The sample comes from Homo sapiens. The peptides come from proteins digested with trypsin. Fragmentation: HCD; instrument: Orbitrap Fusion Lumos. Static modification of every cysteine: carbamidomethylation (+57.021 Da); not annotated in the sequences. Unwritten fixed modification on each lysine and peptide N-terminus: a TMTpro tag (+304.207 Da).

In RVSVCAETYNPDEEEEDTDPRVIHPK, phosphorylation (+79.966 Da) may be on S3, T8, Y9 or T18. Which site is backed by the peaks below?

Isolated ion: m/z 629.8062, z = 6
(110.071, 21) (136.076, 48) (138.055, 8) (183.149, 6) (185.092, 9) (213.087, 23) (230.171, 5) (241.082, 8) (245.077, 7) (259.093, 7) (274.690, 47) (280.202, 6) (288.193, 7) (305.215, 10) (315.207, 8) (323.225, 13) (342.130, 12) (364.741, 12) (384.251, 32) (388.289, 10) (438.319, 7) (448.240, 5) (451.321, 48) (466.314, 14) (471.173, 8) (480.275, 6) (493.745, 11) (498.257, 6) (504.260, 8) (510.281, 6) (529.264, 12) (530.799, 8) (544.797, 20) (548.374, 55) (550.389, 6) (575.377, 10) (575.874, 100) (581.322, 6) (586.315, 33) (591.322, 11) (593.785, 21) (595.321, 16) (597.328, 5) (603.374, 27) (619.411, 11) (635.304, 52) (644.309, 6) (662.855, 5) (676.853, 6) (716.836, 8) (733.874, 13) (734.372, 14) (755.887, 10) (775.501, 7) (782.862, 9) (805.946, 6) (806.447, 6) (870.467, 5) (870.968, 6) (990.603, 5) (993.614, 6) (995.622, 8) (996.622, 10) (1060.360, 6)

The position is S3, as in RVS[Phospho]VCAETYNPDEEEEDTDPRVIHPK. The signal assigned to b5^2+ at 493.745, b6^2+ at 529.264 and b7^2+ at 593.785 is compatible with S3 and not with T8. ion(s): b5^2+ at 493.745, b6^2+ at 529.264 and b7^2+ at 593.785 | fits: S3 | does not fit: Y9. Looking at b5^2+ at 493.745, b6^2+ at 529.264 and b7^2+ at 593.785, the match is with S3, not with T18.

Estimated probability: 99%
Labelled peaks: 575.874 [y7^2+]; 548.374 [y2]; 635.304 [b8-H2O^2+]; 136.076 [Y immonium]; 451.321 [y1]; 274.690 [y2^2+]; 384.251 [y7^3+]; 603.374 [int PRVIH]; 213.087 [int PD]; 110.071 [H immonium]; 593.785 [b7^2+]; 544.797 [b7-H3PO4^2+]; 595.321 [b8-H3PO4^2+]; 466.314 [int PRVI]; 734.372 [b10-H3PO4^2+ iso1]; 733.874 [b10-H3PO4^2+]; 529.264 [b6^2+]; 364.741 [b4-H3PO4^2+]; 342.130 [int PDE]; 493.745 [b5^2+]; 305.215 [cleaved tag]; 185.092 [int PD-CO]; 782.862 [b10^2+]; 241.082 [int EE-H2O]; 315.207 [b3-H3PO4^2+]; 716.836 [b9-H2O^2+]; 471.173 [int PDEE]; 245.077 [int DE]; 259.093 [int EE]; 870.968 [y12^2+ iso1]; 806.447 [y11^2+ iso1]; 480.275 [b6-H3PO4^2+]; 676.853 [b9-H3PO4^2+]; 644.309 [b8^2+]; 805.946 [y11^2+]; 870.467 [y12^2+]